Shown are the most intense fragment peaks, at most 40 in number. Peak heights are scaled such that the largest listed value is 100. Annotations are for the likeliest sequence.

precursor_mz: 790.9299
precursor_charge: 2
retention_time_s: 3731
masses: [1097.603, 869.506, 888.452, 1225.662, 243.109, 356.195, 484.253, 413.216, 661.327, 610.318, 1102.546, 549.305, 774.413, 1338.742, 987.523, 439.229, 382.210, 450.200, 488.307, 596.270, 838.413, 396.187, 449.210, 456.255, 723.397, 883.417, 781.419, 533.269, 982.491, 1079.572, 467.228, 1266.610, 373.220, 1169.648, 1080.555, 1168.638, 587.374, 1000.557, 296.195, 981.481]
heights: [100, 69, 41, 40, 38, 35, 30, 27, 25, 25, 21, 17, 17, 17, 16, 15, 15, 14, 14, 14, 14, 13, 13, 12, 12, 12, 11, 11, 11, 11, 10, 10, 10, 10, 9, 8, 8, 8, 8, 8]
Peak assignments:
243.109,b2
356.195,b3
382.210,int. PGQV
396.187,b4-NH3
413.216,b4
456.255,a5
467.228,b5-NH3
484.253,b5
488.307,y4
549.305,y10++
587.374,y5
610.318,int. PGQVLD
869.506,y8
1000.557,y9
1097.603,y10
1168.638,y11
1169.648,y11 isotope
1225.662,y12
1338.742,y13
Sequences that fit:
- NQIGAPMPGQVLDIK (about even)
- NQLGAPMPGQVLDIK (about even)
I/L variants: identical fragment masses.
Looks chimeric with: FGLYDVNLQTQER (2+, m/z 791.90): y4 533.269, b5 596.270, y5 661.327, y6 774.413, y7 888.452, y8 987.523, y9 1102.546

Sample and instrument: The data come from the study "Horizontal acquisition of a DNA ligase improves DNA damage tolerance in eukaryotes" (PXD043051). The origin of the sample is Adineta vaga. Recorded for this sample: material: whole animal soluble protein extract. Protease used: trypsin. Note that the instrument was timsTOF Pro.